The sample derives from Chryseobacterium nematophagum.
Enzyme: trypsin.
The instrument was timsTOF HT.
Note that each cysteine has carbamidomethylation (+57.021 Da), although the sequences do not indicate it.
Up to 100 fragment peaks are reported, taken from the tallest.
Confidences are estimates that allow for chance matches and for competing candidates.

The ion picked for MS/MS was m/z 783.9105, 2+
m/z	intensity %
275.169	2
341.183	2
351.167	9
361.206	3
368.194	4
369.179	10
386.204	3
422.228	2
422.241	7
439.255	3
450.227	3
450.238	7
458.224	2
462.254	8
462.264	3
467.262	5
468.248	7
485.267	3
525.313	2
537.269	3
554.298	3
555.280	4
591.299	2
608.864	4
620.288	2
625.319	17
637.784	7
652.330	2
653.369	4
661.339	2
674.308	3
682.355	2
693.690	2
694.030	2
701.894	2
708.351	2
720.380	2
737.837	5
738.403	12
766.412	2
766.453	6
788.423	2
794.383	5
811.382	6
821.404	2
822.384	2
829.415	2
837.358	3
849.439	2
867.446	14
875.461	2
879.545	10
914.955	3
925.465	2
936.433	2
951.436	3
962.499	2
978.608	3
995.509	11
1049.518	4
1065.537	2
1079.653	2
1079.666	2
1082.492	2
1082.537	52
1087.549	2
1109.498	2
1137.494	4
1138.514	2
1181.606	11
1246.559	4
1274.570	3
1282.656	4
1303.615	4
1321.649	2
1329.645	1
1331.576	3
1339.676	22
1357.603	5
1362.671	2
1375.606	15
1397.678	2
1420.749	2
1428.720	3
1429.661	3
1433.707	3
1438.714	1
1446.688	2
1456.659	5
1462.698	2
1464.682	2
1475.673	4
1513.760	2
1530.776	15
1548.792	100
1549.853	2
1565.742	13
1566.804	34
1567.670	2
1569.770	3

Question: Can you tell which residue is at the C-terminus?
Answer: Lysine, symbol K.

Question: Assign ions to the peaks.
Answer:
361.21	y3
462.25	y4
625.32	y5
738.40	y6
867.45	y7
995.51	y8
1082.54	y9
1181.61	y10
591.30	y10++
1282.66	y11
1339.68	y12
1438.71	y13
386.20	b4
485.27	b5
829.42	b8
1321.65	b12
720.38	y6-H2O
849.44	y7-H2O
661.34	y12-H2O++
1420.75	y13-H2O
368.19	b4-H2O
369.18	b4-NH3
467.26	b5-H2O
468.25	b5-NH3
554.30	b6-H2O
555.28	b6-NH3
682.36	b7-H2O
811.38	b8-H2O
925.47	b9-NH3
1087.55	b10-H2O
1303.62	b12-H2O
1566.80	prec
458.22	int(SQEL)

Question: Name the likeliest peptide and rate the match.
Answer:
* QVGTVSQELYTDVK, probability 99%

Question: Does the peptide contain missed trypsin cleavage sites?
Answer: No.